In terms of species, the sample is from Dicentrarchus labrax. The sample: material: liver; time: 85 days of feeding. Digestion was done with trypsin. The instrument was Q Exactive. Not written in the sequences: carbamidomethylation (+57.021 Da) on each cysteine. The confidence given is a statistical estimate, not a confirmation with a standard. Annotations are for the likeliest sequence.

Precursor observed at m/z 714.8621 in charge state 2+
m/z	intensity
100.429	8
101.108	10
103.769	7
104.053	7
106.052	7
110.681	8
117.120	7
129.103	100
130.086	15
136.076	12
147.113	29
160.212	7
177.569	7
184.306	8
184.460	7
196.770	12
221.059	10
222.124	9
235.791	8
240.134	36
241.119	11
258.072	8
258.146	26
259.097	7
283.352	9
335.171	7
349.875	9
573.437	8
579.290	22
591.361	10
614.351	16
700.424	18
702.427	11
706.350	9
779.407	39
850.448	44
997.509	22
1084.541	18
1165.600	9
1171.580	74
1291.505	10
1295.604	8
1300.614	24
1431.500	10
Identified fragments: y5 (579.29); y7 (779.41); y8 (850.45); y9 (997.51); y10 (1084.54); y11 (1171.58); y12 (1300.61); b2 (258.15); b2-H2O (240.13); b2-NH3 (241.12); a1 (101.11); prec-NH3(2+) (706.35); imm(M) (104.05)
Peptide matches:
1. KESSFATVTTAMR [99%]
Modified residues: none; Formula: C60H101N17O21S; Mass error: +1.2 ppm; Bonds covered: 7 of 12; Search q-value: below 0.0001; Precursor neutral mass: 1427.710 Da; Order not shown by the fragments: T7-V8, T9-R13